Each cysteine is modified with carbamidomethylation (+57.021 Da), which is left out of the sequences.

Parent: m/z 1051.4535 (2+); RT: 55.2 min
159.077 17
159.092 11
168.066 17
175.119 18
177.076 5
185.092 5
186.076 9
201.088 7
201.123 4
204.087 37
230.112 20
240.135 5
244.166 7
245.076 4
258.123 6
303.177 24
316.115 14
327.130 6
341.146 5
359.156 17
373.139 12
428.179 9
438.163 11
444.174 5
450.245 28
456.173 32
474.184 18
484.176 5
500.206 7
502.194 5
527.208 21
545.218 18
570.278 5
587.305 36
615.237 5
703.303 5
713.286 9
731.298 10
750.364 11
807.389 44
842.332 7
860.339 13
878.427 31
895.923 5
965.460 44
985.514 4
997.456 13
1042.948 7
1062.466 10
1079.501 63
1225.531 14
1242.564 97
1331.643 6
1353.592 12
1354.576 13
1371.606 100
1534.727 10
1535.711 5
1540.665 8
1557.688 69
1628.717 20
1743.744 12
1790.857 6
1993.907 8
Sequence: TGAEDAWEYNSAGYHFQR
Confidence: 99%
Next best: none close
Modifications: none; Elemental formula: C93H124N26O31; Calculated monoisotopic mass: 2100.8926 Da; Cleavages seen: 16 of 17; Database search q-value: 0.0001
Interpreted peaks:
m/z 159.077: b2
m/z 159.092: Imm-W
m/z 175.119: y1
m/z 201.088: internal AE
m/z 230.112: b3
m/z 245.076: internal ED
m/z 258.123: internal AW
m/z 303.177: y2
m/z 316.115: internal AED
m/z 341.146: b4-H2O
m/z 359.156: b4
m/z 450.245: y3
m/z 456.173: b5-H2O
m/z 474.184: b5
m/z 502.194: internal EDAW
m/z 527.208: b6-H2O
m/z 545.218: b6
m/z 570.278: y4-NH3
m/z 587.305: y4
m/z 703.303: a7
m/z 713.286: b7-H2O
m/z 731.298: b7
m/z 750.364: y5
m/z 807.389: y6
m/z 842.332: b8-H2O
m/z 860.339: b8
m/z 878.427: y7
m/z 965.460: y8
m/z 1042.948: precursor-NH3++
m/z 1062.466: y9-NH3
m/z 1079.501: y9
m/z 1225.531: y10-NH3
m/z 1242.564: y10
m/z 1353.592: y11-H2O
m/z 1354.576: y11-NH3
m/z 1371.606: y11
m/z 1540.665: y12-NH3
m/z 1557.688: y12
m/z 1628.717: y13
m/z 1743.744: y14

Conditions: Species of origin: Dreissena polymorpha. Enzyme used for proteolysis: trypsin. Data acquired on Q Exactive HF.